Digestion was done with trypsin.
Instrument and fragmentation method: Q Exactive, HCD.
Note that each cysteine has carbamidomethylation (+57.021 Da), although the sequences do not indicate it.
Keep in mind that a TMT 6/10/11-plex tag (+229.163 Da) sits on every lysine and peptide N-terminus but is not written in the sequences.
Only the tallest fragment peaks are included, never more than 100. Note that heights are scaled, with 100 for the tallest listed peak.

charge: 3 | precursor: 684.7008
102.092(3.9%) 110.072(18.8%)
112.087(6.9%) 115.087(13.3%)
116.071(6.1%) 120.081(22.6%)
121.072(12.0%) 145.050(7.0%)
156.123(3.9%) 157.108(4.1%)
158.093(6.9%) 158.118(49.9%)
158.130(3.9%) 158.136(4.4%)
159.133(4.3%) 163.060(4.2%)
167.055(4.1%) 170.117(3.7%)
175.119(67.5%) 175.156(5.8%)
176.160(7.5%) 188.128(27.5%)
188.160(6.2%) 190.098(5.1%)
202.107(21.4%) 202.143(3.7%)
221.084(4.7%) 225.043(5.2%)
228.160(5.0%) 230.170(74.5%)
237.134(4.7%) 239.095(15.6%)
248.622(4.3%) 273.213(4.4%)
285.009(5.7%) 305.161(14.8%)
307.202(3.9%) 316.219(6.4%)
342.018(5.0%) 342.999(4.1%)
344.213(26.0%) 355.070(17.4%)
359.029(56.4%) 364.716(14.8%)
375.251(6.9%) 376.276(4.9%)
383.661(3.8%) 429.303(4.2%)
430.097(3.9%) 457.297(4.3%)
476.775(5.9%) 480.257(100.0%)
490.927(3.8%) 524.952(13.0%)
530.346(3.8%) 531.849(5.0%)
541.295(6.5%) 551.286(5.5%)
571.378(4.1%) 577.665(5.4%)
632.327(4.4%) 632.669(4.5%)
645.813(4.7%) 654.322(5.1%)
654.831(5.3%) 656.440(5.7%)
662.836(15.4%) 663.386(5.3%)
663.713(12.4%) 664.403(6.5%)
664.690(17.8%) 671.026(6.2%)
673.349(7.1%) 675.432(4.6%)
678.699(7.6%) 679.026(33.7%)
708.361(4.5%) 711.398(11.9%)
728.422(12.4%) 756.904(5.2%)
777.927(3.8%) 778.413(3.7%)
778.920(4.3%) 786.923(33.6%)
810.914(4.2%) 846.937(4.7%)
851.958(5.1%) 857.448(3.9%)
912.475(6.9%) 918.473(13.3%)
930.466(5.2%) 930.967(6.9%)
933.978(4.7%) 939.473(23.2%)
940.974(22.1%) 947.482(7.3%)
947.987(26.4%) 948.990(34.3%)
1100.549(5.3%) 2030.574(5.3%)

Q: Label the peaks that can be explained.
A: 112.09 [R-NH3 immonium], 120.08 [F immonium], 157.11 [y(1)-H2O], 158.09 [y(1)-NH3], 175.12 [y(1)], 230.17 [cleaved tag], 305.16 [y(2)-NH3], 307.20 [b(3)(2+)], 316.22 [a(1)], 344.21 [b(1)], 364.72 [b(4)(2+)], 429.30 [a(2)], 457.30 [b(2)], 476.78 [y(6)(2+)], 480.26 [y(4)], 541.30 [y(7)(2+)], 654.32 [y(9)-NH3(2+)], 662.84 [y(9)(2+)], 678.70 [prec-H2O(3+)], 679.03 [prec-NH3(3+)], 711.40 [b(4)-NH3], 728.42 [b(4)], 778.41 [b(9)-NH3(2+)], 778.92 [b(9)-NH3(2+)+i], 786.92 [b(9)(2+)], 857.45 [b(11)-NH3(2+)], 930.97 [b(12)-NH3(2+)], 1100.55 [b(7)]

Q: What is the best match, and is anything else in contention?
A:
* NIRDNEEKDSAFR (99%)

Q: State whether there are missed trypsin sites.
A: 2, after R3 and K8.